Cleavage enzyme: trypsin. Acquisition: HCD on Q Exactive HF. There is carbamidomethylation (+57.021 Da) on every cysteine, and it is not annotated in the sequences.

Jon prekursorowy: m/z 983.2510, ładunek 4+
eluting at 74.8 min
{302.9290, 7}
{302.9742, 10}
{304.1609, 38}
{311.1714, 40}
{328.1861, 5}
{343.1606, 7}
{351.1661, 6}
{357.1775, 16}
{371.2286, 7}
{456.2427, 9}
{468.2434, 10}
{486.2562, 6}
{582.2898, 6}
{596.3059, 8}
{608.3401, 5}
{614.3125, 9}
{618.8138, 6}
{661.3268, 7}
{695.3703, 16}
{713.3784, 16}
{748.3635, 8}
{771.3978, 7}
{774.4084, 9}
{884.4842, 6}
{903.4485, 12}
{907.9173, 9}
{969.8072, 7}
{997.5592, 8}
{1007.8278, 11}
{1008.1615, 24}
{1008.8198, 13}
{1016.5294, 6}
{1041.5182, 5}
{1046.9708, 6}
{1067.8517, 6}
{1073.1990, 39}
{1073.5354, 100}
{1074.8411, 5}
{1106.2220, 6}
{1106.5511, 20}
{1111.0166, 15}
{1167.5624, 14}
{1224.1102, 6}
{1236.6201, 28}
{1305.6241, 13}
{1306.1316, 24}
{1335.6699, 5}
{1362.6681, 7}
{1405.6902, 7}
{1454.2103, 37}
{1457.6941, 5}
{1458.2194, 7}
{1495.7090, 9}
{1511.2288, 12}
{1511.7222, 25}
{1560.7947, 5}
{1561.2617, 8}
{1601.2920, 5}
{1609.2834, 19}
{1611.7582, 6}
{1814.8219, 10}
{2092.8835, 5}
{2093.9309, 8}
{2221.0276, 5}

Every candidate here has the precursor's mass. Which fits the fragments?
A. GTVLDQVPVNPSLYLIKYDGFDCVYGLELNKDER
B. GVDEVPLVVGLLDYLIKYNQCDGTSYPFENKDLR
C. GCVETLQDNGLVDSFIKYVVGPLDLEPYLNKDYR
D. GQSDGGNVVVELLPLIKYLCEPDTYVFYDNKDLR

Candidate A: GTVLDQVPVNPSLYLIKYDGFDCVYGLELNKDER. b and y ions matched to peaks: 32 for A, 4 for B, 1 for C and 0 for D.

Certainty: 99%
Fragment assignments: 304.16: y2 | 311.17: int. PVN | 328.19: int. VLD | 343.16: int. DQV | 357.18: int. LDQ | 371.23: b4 | 456.24: int. VLDQ | 468.24: b5-H2O | 486.26: b5 | 596.31: b6-H2O | 608.34: int. PVNPSL | 614.31: b6 | 618.81: y10++ | 661.33: y5 | 695.37: b7-H2O | 713.38: b7 | 748.36: y12++ | 774.41: y6 | 903.45: y7 | 907.92: y15++ | 969.81: y24+++ | 1007.83: y25+++ | 1008.16: y25+++ iso1 | 1016.53: y8 | 1046.97: y17++ | 1073.20: y27+++ | 1073.54: y27+++ iso1 | 1106.22: y28+++ | 1106.55: y28+++ iso1 | 1111.02: y18++ | 1167.56: y19++ | 1224.11: y20++ | 1236.62: y10 | 1305.62: y21++ | 1306.13: y21++ iso1 | 1335.67: y11 | 1405.69: y23++ | 1454.21: y24++ | 1457.69: b26++ | 1495.71: y12 | 1511.23: y25++ | 1511.72: y25++ iso1 | 1560.79: y26++ | 1609.28: y27++ | 1814.82: y15 | 2221.03: y18